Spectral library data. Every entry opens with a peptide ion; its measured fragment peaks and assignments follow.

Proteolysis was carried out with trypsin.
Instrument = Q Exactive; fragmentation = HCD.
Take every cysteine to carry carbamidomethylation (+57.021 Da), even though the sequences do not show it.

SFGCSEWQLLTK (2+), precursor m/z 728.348
207.1131	999 a2
268.1658	800
1076.5374	770
929.4689	757
157.1338	549
771.3998	541
120.0812	468 Imm-F
155.0816	450
1221.5953	425 y10
1004.5419	372 y8
235.1079	333 b2
175.1192	322
129.1025	321 y1-H2O
353.2552	287
381.2501	286
248.1607	279 y2
147.1129	279 y1
159.0917	254 Imm-W
1189.6205	247
136.0757	244
201.1238	243
185.1286	236
788.4808	211
1058.5366	207
199.1808	202
872.4462	190
620.3238	189
226.1186	189
719.8848	186
945.4507	176
528.3196	173
559.3240	170
885.5112	152
361.2448	147 y3
500.3279	145
173.1288	144
474.3284	144 y4
183.1494	142
227.1757	141
102.0555	140 Imm-E
Probability: 0.90

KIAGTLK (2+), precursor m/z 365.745
129.1024	999 y1-H2O
84.0815	762 Imm-K-NH3
86.0971	401 Imm-L/I
276.1668	357
489.3032	257 y5
490.2587	235
357.2318	200 parent-NH3 2+
602.3885	187 y6
309.6820	175
147.1128	153 y1
197.1649	111
130.0865	109 y1-NH3
618.3581	88
175.1189	82
301.1683	62
242.1865	62 b2
72.0816	54
391.1940	53
343.1993	51 IAGT internal
101.0715	50
70.0660	47
101.1078	45 a1
325.1887	42
63.6091	41
471.2932	41 b5
260.1968	40 y2
225.1596	38 b2-NH3
418.2650	37 y4
230.1132	34 AGT internal
110.0715	34
584.3753	34 b6
84.0451	31
173.0925	28
74.0609	27 Imm-T
474.2706	27
456.2812	26
361.1823	22
200.1393	22
504.2801	21
85.0657	21
Probability: 0.99

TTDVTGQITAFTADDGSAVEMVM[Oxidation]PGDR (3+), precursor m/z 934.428
444.2205	999 y4
950.4062	646 y8
591.2562	480 y5
214.1551	386 QI-CO internal
821.3633	353 y7
1049.4736	325 y9
690.3245	313 y6
816.4109	222 b8
886.4068	211 y8-CH4SO
242.1502	209 QI internal
311.1717	180
1607.7854	177
1221.6044	163
1120.5162	163 y10
318.1297	162 b3
801.4023	159
1407.6666	158
988.4955	149 b10
703.3264	147 b7
730.3679	129
917.4587	125 b9
970.4850	124 b10-H2O
417.1989	122 b4
1135.5665	120 b11
900.4694	118
329.1824	118
985.4772	118 y9-CH4SO
997.4392	115
518.2476	113 b5
557.2980	110
757.3683	107 y7-CH4SO
798.3951	97 b8-H2O
898.3680	95
527.2598	93 y5-CH4SO
1292.6390	91
768.3903	88
424.2572	87
1051.4910	87
1237.5867	85
1063.5365	84
Probability: 0.99

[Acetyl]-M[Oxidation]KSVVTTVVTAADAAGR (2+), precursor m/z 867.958
806.4402	999
852.9459	879
457.1120	688
439.1014	638
1277.6733	608
1462.6158	565
1461.6117	473
771.9110	460
852.4454	456
831.4312	376 y9
814.9529	348
1132.5977	301 y12
1330.7361	274 y14
797.9257	273
568.9667	261
759.9068	251
1526.8187	244
569.3013	225
804.4619	219
778.4260	219
859.9367	218
858.9601	207
1417.7633	205 y15
850.4460	197
1031.5477	195 y11
732.3635	185 y8
858.4634	175
175.1189	174 y1
359.1340	174
658.3155	173
212.1393	168
734.3972	158
195.1131	155
282.1458	154
930.5025	151 y10
1231.6781	132
201.1235	131
296.1609	129
568.6339	129
945.9979	123
Probability: 0.99